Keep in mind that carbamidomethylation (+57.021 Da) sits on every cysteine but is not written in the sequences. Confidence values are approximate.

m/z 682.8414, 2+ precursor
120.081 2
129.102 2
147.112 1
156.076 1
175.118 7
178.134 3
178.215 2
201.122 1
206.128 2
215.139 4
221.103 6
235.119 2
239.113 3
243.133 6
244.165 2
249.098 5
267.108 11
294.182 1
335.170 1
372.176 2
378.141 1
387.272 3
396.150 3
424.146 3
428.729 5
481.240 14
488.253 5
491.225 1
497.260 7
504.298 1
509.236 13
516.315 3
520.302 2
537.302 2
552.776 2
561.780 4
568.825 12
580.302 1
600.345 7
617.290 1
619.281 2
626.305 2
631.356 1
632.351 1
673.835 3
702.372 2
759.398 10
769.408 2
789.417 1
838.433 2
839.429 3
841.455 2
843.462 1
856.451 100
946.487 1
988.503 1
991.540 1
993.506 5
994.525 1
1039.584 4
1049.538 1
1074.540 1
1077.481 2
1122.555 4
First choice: LEEHPGGEEVLR (0.99)
Calculated monoisotopic mass: 1363.6732 Da | Matched intensity: 76% | Backbone bonds with an ion: 10 of 11 | Protein: Cytochrome b5 (CYB5A, P00167) | Species: Homo sapiens | Specificity: one end was not made by the enzyme | Order not fixed by the main ion series: G7-E8
Peak assignments:
y(1)	175.118
y(3)	387.272
y(4)	516.315
y(6)	702.372
y(7)	759.398
y(8)	856.451
y(8)++	428.729
y(9)	993.506
y(9)++	497.260
y(10)	1122.555
y(10)++	561.780
y(11)++	626.305
b(2)	243.133
b(3)	372.176
b(4)	509.236
b(10)	1077.481
y(8)-H2O	838.433
y(8)-NH3	839.429
y(9)-H2O++	488.253
y(10)-H2O++	552.776
y(11)-H2O++	617.290
b(4)-H2O	491.225
a(2)	215.139
a(4)	481.240
precursor-H2O++	673.835
internal HP	235.119
internal EH-CO	239.113
internal EH-H2O	249.098
internal EH	267.108
internal EEH-H2O	378.141
internal EEH	396.150

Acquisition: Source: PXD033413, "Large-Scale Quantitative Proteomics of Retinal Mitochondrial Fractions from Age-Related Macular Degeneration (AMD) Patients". The analysed material came from Homo sapiens. The sample: material: retinal pigment epithelium, organelle-enriched fraction; clinical group: early AMD (Minnesota Grading System stage 2). Proteolysis was carried out with trypsin. These spectra were measured on Orbitrap Fusion Lumos.